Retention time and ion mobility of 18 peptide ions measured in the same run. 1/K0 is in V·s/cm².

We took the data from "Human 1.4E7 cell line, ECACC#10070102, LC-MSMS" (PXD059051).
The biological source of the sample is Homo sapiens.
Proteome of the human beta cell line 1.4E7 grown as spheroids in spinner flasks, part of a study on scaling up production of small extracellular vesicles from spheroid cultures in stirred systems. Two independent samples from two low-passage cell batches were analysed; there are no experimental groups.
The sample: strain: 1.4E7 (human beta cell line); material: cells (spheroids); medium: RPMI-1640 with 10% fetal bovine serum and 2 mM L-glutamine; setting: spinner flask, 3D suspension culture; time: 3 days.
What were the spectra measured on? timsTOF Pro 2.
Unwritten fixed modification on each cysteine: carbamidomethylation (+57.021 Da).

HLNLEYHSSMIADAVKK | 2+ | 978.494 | 19.9 min | 1.225
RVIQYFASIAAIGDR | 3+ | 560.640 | 33.0 min | 0.845
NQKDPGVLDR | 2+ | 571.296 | 7.7 min | 0.871
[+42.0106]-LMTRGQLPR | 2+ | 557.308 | 19.8 min | 0.871
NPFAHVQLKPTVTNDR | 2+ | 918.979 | 18.6 min | 1.151
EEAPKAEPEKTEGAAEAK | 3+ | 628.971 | 5.8 min | 0.883
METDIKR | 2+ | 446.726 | 6.0 min | 0.767
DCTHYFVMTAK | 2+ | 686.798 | 20.4 min | 0.977
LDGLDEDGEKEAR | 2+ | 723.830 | 10.5 min | 1.018
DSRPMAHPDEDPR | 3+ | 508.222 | 6.5 min | 0.820
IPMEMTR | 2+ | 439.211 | 14.8 min | 0.787
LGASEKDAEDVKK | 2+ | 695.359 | 6.1 min | 1.005
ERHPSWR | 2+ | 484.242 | 5.4 min | 0.793
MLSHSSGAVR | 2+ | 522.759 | 5.4 min | 0.834
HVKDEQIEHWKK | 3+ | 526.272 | 6.4 min | 0.805
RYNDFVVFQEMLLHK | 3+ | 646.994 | 37.3 min | 0.893
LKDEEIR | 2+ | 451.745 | 6.1 min | 0.797
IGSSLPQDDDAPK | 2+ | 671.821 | 12.5 min | 0.947